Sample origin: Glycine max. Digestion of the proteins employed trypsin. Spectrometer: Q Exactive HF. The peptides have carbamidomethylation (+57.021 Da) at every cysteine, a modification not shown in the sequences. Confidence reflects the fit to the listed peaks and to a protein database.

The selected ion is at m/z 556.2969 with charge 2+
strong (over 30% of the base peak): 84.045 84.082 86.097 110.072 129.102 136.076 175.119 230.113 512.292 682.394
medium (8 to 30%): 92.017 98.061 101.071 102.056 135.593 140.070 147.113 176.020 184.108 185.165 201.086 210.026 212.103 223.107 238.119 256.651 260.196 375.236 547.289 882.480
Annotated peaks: y1 = 175.12; y3 = 375.24; y4 = 512.29; y6 = 682.39; y8 = 882.48; b2 = 230.11; b2-H2O = 212.10; a1 = 101.07; precursor-H2O++ = 547.29; internal AE = 201.09; E-H2O immonium = 84.05; L/I immonium = 86.10; E immonium = 102.06; H immonium = 110.07
Candidates, best first:
* QTAEGLHSIR (confidence 0.99)
Elemental formula: C46H78N16O16
Share of listed intensity explained: 61%
Bonds covered: 5 of 9
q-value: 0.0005
Protein: Uncharacterized protein (LOC100807480, K7K1W5)
Position in protein: 150-159
Precursor neutral mass: 1110.579 Da
Order not shown by the fragments: Q1-T2, A3-E4, G5-L6, S8-I9